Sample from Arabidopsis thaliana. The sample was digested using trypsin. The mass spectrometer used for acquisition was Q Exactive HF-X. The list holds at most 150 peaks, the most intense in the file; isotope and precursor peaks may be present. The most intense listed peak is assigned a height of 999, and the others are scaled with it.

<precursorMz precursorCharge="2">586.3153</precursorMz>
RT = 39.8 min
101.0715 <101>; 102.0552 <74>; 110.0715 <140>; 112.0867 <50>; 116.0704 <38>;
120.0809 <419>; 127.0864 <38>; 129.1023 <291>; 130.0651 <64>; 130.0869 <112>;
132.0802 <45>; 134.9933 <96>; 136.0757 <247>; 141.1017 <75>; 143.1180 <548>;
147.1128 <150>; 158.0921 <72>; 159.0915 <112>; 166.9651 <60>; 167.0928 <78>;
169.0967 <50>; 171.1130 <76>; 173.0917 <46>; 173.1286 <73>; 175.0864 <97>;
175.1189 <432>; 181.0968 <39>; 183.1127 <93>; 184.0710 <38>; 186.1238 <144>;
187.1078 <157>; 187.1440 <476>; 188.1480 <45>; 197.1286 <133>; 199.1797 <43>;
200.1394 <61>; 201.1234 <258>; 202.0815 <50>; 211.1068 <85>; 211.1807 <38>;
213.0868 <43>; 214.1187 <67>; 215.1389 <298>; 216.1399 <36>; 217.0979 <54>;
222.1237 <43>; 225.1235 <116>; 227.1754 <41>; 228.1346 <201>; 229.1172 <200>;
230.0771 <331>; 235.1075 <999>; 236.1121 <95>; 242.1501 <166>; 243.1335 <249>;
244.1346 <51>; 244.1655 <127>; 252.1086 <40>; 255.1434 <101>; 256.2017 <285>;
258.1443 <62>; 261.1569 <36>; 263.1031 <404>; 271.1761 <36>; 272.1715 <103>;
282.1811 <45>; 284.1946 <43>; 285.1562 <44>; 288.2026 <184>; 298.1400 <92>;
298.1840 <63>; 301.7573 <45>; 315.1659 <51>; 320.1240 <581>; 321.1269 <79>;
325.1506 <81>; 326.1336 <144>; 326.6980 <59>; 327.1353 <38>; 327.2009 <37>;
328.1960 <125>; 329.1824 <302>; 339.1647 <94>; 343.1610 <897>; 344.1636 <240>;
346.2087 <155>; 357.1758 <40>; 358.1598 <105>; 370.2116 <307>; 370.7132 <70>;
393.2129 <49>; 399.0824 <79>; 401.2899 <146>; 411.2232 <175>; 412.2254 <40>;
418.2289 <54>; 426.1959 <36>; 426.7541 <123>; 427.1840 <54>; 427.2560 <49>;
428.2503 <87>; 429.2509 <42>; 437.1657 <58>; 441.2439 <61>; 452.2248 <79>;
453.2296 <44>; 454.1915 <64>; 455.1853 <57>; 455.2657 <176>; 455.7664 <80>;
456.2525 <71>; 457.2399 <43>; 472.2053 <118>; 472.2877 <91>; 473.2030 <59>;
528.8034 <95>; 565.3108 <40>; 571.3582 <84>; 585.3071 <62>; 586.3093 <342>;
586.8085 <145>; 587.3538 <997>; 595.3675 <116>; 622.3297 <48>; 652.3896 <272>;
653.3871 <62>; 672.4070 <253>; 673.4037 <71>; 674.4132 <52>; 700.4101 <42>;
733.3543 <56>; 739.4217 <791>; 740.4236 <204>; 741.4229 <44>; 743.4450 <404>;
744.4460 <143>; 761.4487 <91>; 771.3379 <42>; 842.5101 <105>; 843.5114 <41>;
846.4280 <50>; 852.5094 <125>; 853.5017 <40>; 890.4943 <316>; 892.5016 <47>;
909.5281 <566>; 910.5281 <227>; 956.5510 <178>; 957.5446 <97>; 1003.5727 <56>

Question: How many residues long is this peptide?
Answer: The peptide has 10 residues.

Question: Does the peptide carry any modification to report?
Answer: Affirmative: carbamidomethylation on H7.

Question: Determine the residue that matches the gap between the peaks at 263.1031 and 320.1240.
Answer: Taking the difference yields 57.0209, in agreement with glycine (G), residue mass 57.0215.

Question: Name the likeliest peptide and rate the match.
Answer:
1. DFGLSGH(cam)ILR - 90%

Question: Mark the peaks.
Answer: 235.1075 -> a2 | 739.4217 -> y6 | 320.1240 -> b3 | 909.5281 -> y8 | 175.1189 -> y1 | 120.0809 -> imm F | 263.1031 -> b2 | 370.2116 -> y6++ | 652.3896 -> y5 | 910.5281 -> y8 isotope | 740.4236 -> y6 isotope | 288.2026 -> y2 | 455.2657 -> y8++ | 401.2899 -> y3 | 110.0715 -> imm H | 852.5094 -> y7 | 426.7541 -> y7++ | 595.3675 -> y4 | 528.8034 -> y9++ | 236.1121 -> a2 isotope | 455.7664 -> y8++ isotope | 321.1269 -> b3 isotope | 452.2248 -> int(LSGH(cam)) | 158.0921 -> y1-NH3 | 370.7132 -> y6++ isotope | 653.3871 -> y5 isotope | 258.1443 -> int(GLS) | 326.6980 -> y5++ | 315.1659 -> int(GLSG) | 112.0867 -> imm R-NH3 | 427.2560 -> y7++ isotope | 892.5016 -> y8-NH3 | 741.4229 -> y6 2nd isotope | 453.2296 -> int(LSGH(cam)) isotope | 771.3379 -> b7 | 327.2009 -> y5++ isotope | 271.1761 -> y2-NH3